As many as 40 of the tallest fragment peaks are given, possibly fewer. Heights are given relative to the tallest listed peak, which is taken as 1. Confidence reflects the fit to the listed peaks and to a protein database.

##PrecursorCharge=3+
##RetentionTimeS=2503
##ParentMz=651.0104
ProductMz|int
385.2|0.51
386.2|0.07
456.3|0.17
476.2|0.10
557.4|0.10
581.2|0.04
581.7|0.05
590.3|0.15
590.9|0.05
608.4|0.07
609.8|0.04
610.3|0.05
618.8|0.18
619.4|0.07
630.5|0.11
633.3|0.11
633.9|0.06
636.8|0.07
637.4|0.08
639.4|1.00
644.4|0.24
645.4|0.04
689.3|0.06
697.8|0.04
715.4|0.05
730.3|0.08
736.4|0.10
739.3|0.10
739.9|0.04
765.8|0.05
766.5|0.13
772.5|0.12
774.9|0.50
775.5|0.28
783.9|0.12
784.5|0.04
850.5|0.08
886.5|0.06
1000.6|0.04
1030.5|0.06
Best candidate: [TMTpro]-TASTANTNNGASTAPLR [confident, 99%]
Chemical formula: C73[13C]7H136N24[15N]2O30
Monoisotopic mass: 1950.0091 Da
Cleavages seen: 10 of 16
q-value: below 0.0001
From protein: DNA-directed RNA polymerase subunit beta (rpoB, A0A291QE99)
Protein positions: 6-22
Protein's organism: Streptomyces formicae
Order not fixed by the main ion series: T1-A5, P15-R17
Marked peaks: y3 = 385.2, y4 = 456.3, y5 = 557.4, y6 = 644.4, y7 = 715.4, y8 = 772.5, y9 = 886.5, y10 = 1000.6, y12^2 = 608.4, b5 = 736.4, b6 = 850.5, b7^2 = 476.2, b9^2 = 590.3, b10^2 = 618.8, b12^2 = 697.8, b14^2 = 783.9, b10-H2O^2 = 609.8, b13-H2O^2 = 739.3, b14-H2O^2 = 774.9, a4 = 637.4, y3 M+1 = 386.2, y6 M+1 = 645.4

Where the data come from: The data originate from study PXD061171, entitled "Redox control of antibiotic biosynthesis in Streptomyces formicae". The specimen is from Streptomyces formicae. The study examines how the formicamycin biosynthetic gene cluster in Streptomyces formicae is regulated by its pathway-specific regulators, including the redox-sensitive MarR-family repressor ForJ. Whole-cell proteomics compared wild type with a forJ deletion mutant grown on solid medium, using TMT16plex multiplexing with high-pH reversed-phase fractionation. The sample: material: whole-cell biomass; medium: SFM agar; time: 5 days growth. Digestion protease: trypsin. Fragmentation: CID; instrument: Orbitrap Eclipse. Fragment m/z values are accurate only to about 0.5.